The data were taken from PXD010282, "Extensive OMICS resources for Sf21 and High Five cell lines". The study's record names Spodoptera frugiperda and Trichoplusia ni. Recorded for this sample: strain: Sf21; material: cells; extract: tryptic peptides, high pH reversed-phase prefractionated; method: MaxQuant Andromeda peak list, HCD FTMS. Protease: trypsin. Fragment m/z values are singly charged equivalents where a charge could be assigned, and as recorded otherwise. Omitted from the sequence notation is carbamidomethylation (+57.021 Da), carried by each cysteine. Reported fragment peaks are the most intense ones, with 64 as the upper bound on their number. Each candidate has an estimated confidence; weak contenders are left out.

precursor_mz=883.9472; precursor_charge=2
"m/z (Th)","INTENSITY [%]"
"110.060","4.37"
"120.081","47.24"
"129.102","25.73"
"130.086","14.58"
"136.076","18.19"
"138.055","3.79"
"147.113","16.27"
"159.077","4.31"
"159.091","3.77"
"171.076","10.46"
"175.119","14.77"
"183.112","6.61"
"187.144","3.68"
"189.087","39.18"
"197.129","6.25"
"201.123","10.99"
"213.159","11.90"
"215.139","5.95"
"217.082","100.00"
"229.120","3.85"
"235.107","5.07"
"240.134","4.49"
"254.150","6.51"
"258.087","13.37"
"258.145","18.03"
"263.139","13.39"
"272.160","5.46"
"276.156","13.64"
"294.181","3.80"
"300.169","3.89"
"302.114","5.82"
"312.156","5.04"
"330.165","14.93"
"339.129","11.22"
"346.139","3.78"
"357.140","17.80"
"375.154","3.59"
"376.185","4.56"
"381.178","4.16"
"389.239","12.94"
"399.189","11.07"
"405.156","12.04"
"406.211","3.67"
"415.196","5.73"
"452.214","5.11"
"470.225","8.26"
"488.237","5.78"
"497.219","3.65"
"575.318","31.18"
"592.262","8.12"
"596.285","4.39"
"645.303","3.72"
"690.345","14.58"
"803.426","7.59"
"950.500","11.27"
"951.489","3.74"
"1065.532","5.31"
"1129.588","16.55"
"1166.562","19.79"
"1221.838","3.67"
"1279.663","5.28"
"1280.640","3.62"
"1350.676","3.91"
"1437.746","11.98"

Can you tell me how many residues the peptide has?
Residues: 15.

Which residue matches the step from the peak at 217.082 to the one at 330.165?
The separation is 113.083, consistent with leucine or isoleucine (L/I) at residue mass 113.084.

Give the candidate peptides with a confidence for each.
SEISALTDFLDWLEK (99%)

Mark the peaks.
147.113: y1; 276.156: y2; 389.239: y3; 575.318: y4; 690.345: y5; 803.426: y6; 950.500: y7; 1065.532: y8; 1166.562: y9; 1279.663: y10; 1350.676: y11; 1437.746: y12; 217.082: b2; 330.165: b3; 488.237: b5; 129.102: y1-H2O; 130.086: y1-NH3; 258.145: y2-H2O; 312.156: b3-H2O; 399.189: b4-H2O; 470.225: b5-H2O; 189.087: a2; 159.077: internal-SA; 183.112: internal-IS-H2O; 187.144: internal-LT-CO; 197.129: internal-LT-H2O; 201.123: internal-IS; 215.139: internal-LT; 229.120: internal-LD; 254.150: internal-ISA-H2O; 272.160: internal-ISA; 300.169: internal-WL; 302.114: internal-DW; 376.185: internal-DFL; 415.196: internal-LDW; 120.081: immonium F; 159.091: immonium W

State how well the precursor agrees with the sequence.
Computed m/z 883.9460, giving +1.4 ppm error.

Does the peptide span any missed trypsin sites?
Zero.